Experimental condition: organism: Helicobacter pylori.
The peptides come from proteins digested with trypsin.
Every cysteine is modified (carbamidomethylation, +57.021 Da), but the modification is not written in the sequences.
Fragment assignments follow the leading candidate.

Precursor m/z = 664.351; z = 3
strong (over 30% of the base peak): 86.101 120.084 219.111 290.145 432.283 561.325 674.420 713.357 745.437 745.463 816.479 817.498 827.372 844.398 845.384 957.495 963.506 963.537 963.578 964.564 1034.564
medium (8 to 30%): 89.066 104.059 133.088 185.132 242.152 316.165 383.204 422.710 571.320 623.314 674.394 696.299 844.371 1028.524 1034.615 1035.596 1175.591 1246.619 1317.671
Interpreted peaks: 242.15 b2 | 432.28 y4 | 561.33 y5 | 674.42 y6 | 713.36 b7 | 745.44 y7 | 816.48 y8 | 827.37 b8-NH3 | 844.40 b8 | 957.50 b9 | 963.54 y9 | 1028.52 b10 | 1175.59 b11 | 1246.62 b12 | 1317.67 b13
Proposed peptide: LQNNATAMLAFAALESVVK (0.99)
Elemental formula: C88H147N23O27S
Monoisotopic mass: 1990.0557 Da
Intensity explained: 47%
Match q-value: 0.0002
Neutral mass: 1990.031 Da
Residues the ladder does not order: L1-Q2, N3-A7, S16-K19